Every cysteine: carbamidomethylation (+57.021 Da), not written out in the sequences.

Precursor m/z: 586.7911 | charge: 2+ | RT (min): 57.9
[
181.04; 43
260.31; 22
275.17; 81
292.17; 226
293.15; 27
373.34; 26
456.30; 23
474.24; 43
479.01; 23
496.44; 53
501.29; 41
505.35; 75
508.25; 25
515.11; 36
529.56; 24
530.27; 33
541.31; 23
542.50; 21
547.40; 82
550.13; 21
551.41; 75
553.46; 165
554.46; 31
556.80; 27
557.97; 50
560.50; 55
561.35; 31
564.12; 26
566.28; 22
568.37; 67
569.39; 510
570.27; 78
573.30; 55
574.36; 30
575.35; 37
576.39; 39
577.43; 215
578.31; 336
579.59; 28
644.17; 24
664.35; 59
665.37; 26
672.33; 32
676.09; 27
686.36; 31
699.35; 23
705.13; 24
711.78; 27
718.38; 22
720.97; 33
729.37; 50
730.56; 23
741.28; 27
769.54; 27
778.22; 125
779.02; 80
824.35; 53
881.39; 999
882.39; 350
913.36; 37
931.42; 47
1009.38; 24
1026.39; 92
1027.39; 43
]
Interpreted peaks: {"y3 +LIK": 373.34, "y4 +Q": 501.29, "y5 +Y": 664.35, "y6 +C": 824.35, "y7 +G": 881.39, "b2 +YQ": 292.17, "b5 +GCY": 672.33, "b7 +QL": 913.36, "b8 +I": 1026.39, "b2-NH3": 275.17, "a5": 644.17, "y5+i": 665.37, "y7+i": 882.39, "b8+i": 1027.39}
Top hit: YQGCYQLIK - 99%
Modifications: only the fixed ones
Molecular formula: C53H81N13O15S
Calculated mass: 1171.5696 Da
Error: -1.6 ppm
Cleavages seen: 7 of 8
Taxon: Magallana gigas
Precursor neutral mass: 1171.568 Da

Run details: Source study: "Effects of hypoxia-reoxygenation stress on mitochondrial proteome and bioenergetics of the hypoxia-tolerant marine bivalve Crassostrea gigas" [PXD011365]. The origin of the sample is Magallana gigas. Conditions of this sample: material: gill mitochondria; extract: phosphoprotein-enriched mitochondrial proteins. Proteins were subjected to digestion with trypsin. Spectra were acquired by CID fragmentation. Fragment masses are of low resolution, good to about 0.5 m/z.